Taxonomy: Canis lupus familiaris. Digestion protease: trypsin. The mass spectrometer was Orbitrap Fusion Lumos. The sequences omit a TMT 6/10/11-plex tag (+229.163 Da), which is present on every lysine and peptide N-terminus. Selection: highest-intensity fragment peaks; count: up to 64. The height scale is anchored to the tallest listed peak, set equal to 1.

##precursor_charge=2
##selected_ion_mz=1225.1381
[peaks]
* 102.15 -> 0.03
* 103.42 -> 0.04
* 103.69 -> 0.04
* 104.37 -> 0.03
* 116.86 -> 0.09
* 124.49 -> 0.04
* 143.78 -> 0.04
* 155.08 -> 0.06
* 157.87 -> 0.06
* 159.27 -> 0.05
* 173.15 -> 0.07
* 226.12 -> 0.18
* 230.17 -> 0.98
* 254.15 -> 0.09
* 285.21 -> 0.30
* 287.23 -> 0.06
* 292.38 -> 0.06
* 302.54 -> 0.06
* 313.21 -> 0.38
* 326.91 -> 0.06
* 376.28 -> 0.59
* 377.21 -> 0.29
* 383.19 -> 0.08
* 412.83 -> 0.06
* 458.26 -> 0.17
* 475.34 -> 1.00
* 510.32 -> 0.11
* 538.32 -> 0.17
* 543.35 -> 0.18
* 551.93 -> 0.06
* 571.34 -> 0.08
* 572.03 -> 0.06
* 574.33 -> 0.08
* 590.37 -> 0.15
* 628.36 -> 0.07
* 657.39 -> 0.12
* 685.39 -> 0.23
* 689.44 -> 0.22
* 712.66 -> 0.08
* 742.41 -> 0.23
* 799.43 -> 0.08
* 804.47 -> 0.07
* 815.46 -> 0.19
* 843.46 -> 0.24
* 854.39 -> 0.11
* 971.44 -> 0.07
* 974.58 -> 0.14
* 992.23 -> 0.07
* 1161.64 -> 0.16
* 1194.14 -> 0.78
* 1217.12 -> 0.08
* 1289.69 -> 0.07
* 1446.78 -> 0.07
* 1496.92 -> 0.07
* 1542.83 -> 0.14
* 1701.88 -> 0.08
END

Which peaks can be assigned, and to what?
y1+: 376.28
y2+: 475.34
y3+: 590.37
y4+: 689.44
y5+: 804.47
y7+: 974.58
y10+: 1289.69
y13+: 1542.83
b1+: 377.21
b3-CH4SO+: 538.32
b4-CH4SO+: 685.39
b5-CH4SO+: 742.41
b6-CH4SO+: 843.46
a3+: 574.33
int(PGV): 254.15
int(PGVE): 383.19
tag ion: 230.17

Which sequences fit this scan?
1. M(ox)PQFGTPGVEGEGLDVDVK - confident

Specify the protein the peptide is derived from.
AHNAK nucleoprotein (AHNAK, A0A8C0MJ24), residues 632 to 650 (not unique: other genes encoding it, 1).

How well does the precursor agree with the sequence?
That is an error of +0.2 ppm, since the calculated m/z is 1225.1379.

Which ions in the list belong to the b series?
b1.

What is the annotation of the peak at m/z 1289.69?
Ion y10+ is the peak at m/z 1289.69: the last 10 residues (EGEGLDVDVK), charge 1+.